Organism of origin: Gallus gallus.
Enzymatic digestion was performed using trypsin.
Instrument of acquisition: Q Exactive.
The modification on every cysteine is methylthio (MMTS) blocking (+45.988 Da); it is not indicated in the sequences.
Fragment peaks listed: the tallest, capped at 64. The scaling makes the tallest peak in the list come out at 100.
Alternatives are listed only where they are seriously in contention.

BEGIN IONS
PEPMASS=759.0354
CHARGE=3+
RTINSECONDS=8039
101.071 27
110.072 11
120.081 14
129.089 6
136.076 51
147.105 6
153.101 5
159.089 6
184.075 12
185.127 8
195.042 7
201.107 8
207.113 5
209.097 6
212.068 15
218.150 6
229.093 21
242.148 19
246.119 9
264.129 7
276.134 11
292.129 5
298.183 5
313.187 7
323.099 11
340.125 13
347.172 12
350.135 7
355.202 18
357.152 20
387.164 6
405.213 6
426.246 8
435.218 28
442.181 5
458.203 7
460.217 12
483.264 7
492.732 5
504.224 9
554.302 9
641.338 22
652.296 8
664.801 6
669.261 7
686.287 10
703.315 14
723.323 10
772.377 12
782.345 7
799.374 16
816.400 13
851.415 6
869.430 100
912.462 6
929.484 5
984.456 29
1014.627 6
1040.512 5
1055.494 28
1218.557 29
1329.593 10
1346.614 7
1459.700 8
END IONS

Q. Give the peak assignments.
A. 218.15 -> y2; 483.26 -> y4; 554.30 -> y5; 641.34 -> y6; 772.38 -> y7; 869.43 -> y8; 435.22 -> y8++; 984.46 -> y9; 492.73 -> y9++; 1055.49 -> y10; 1218.56 -> y11; 1346.61 -> y12; 1459.70 -> y13; 229.09 -> b2; 357.15 -> b3; 504.22 -> b4; 703.32 -> b6; 816.40 -> b7; 929.48 -> b8; 851.42 -> y8-H2O; 1329.59 -> y12-NH3; 664.80 -> y12-H2O++; 212.07 -> b2-NH3; 340.13 -> b3-NH3; 686.29 -> b6-NH3; 799.37 -> b7-NH3; 912.46 -> b8-NH3; 1040.51 -> b9-NH3; 185.13 -> internal AL; 242.15 -> internal LQ; 276.13 -> internal QF; 292.13 -> internal QY; 313.19 -> internal QAL; 347.17 -> internal FQA; 350.14 -> internal YAD; 405.21 -> internal LQY; 101.07 -> imm. Q; 110.07 -> imm. H; 120.08 -> imm. F; 136.08 -> imm. Y

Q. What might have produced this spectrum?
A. NNQFQALLQYADPMSAQHAK
Posterior probability: 0.99

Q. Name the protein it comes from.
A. Polypyrimidine tract-binding protein 1 (PTBP1, A0A8V1ABY0), residues 219 to 238; number of other genes with the same peptide: 1.

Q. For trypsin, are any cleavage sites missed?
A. No.

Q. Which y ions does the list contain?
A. y2, y4, y5, y6, y7, y8, y9, y10, y11, y12 and y13.

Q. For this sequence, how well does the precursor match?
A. Taking 759.0357 as the calculated m/z, the error equals -0.3 ppm.